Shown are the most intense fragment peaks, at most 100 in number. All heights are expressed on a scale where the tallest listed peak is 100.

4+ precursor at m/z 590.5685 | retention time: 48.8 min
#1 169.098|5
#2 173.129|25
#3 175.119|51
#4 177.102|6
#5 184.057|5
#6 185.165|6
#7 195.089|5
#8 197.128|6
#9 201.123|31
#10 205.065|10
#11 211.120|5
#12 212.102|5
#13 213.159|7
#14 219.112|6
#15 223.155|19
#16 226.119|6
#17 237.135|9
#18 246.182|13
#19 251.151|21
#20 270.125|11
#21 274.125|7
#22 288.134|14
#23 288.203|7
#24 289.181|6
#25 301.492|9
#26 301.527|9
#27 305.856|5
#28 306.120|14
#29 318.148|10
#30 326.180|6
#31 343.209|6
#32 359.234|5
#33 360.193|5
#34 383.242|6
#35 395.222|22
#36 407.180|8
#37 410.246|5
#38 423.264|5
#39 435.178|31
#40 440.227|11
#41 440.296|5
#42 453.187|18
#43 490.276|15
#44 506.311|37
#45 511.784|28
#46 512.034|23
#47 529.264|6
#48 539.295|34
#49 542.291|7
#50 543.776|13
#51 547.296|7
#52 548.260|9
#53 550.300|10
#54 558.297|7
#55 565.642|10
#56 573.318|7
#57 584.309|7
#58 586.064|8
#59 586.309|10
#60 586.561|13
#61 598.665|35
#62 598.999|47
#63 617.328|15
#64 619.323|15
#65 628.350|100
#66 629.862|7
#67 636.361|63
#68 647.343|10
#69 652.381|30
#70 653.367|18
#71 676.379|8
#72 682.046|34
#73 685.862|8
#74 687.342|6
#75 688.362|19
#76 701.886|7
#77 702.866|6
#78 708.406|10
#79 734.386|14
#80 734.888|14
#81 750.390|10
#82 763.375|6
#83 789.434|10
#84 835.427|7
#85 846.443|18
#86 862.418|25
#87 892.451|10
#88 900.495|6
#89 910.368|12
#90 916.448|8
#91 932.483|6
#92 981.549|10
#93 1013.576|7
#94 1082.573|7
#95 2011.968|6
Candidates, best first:
#1 EWHLVARPN[Deamidated]GVPRPQDFALR [99%]
Chemical formula: C107H163N33O28 | Theoretical neutral mass: 2358.2345 Da | Bonds covered: 12 of 19 | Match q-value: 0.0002 | From protein: NADP-dependent oxidoreductase (OGH68_33950, A0ABY6IG38) | Position in protein: 10-29 | Measured neutral mass: 2358.245 Da
Peak identities:
175.119 → y1
288.203 → y2
506.311 → y4
846.443 → y7
550.300 → y9++
628.350 → y11++
685.862 → y12++
734.386 → y13++
565.642 → y15+++
598.665 → y16+++
636.361 → y17+++
682.046 → y18+++
511.784 → y18++++
453.187 → b3
1082.573 → y9-NH3
435.178 → b3-H2O
548.260 → b4-H2O
543.776 → b9-H2O++
288.134 → a2
586.064 → p-H2O++++
586.309 → p-NH3++++
440.227 → int ARPN[Deamidated]
440.296 → int LVAR
512.034 → y18++++ iso1
586.561 → p-NH3++++ iso1
598.999 → y16+++ iso1
734.888 → y13++ iso1

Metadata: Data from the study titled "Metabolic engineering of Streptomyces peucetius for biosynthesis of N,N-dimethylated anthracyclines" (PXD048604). The sample was sourced from Streptomyces peucetius subsp. caesius. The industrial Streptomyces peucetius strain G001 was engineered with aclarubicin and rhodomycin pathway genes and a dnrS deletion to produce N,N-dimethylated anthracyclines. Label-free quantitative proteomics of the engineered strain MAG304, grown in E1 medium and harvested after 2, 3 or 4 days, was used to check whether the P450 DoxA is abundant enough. The protein sample was treated with trypsin for digestion. Fragment spectra were generated by HCD and measured on Q Exactive HF.